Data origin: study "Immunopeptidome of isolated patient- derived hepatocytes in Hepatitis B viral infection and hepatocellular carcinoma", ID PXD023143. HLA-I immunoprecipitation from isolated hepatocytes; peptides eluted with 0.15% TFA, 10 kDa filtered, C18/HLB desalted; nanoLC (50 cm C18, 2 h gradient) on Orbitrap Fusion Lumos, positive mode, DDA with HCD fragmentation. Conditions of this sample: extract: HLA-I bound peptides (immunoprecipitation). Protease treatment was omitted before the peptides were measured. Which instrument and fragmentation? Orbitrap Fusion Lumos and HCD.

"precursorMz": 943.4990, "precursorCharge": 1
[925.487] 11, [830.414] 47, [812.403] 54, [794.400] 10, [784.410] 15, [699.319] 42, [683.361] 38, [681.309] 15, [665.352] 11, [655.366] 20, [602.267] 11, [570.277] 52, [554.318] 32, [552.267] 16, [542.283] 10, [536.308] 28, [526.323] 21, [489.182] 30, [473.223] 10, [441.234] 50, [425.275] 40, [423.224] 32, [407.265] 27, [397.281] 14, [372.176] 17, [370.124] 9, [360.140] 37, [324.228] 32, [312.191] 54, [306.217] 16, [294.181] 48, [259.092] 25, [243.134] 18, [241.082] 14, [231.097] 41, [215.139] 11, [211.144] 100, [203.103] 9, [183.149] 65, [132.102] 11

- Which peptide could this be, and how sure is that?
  {"LPLTEEEL": "very strong"}

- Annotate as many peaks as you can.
  211.144 (b2), 183.149 (a2), 312.191 (int(PLT)), 812.403 (b7), 570.277 (int(PLTEE)), 441.234 (int(PLTE)), 294.181 (int(PLT-H2O)), 830.414 (y7), 699.319 (int(PLTEEE)), 231.097 (int(TE)), 425.275 (b4), 683.361 (b6), 360.140 (int(TEE)), 554.318 (b5), 324.228 (b3), 489.182 (int(TEEE)), 536.308 (b5-H2O), 407.265 (b4-H2O), 259.092 (int(EE)), 526.323 (a5), 655.366 (a6), 243.134 (y2-H2O), 372.176 (y3-H2O), 784.410 (a7), 397.281 (a4), 241.082 (int(EE-H2O)), 925.487 (precursor-H2O), 602.267 (y5-H2O), 215.139 (int(LT)), 132.102 (y1), 665.352 (b6-H2O), 794.400 (b7-H2O), 473.223 (int(LTEE)), 203.103 (int(TE-CO))

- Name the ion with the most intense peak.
  m/z 211.144: b2, the first 2 residues (LP), charge 1+.

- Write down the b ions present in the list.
  b2, b3, b4, b5, b6 and b7.

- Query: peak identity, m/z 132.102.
  m/z 132.102 is labelled y1, which refers to the last residue (L), charge 1+.